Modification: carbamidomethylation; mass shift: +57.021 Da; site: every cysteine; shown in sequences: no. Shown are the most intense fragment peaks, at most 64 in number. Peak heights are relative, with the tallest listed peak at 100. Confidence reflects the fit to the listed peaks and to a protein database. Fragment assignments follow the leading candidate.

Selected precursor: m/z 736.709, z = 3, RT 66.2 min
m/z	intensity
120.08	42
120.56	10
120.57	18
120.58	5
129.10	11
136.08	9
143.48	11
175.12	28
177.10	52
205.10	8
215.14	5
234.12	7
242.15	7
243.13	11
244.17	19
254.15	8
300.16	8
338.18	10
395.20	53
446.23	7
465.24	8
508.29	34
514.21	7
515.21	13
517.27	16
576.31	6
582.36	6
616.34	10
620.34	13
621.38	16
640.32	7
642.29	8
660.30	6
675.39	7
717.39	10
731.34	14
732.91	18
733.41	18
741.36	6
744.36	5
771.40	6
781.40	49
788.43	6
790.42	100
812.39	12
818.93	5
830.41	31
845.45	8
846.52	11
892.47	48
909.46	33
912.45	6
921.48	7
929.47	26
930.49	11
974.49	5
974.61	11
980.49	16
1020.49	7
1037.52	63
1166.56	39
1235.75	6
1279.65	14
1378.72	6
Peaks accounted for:
175.12 y1 +R
338.18 y2 +Y
395.20 y3 +G
508.29 y4 +I
621.38 y5 +I
781.40 y6 +C
909.46 y7 +Q
980.49 y8 +A
1037.52 y9 +G
1166.56 y10 +E
1279.65 y11 +L
640.32 y11++
1378.72 y12 +V
660.30 b6
731.34 b7 +A
830.41 b8 +V
929.47 b9 +V
1020.49 y9-NH3
254.15 b3-H2O
642.29 b6-H2O
812.39 b8-H2O
912.45 b9-NH3
244.17 a3
215.14 int. LE-CO
242.15 int. IQ
243.13 int. LE
300.16 int. LEG
136.08 imm. Y
Shortlist:
1. ASIQEMAVVLEGAQCIIGYR [firm, 99%]
Mods: only the fixed ones; Calculated mass: 2207.1079 Da; Backbone bonds with an ion: 14 of 19; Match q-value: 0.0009; Protein: Condensin complex subunit dpy-26 (dpy-26, G5EGE9); Residues: 92-111; Neutral mass: 2207.105 Da; Stretches of unproven order: A1-M6

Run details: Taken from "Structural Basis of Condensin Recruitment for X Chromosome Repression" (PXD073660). Sample: Caenorhabditis elegans. Sample conditions: treatment: BS3 cross-linking; dose: 0.5 mM BS3; extract: in-gel trypsin digest of cross-linked bands. Digestion enzyme: trypsin. What were the spectra measured on? Orbitrap Ascend.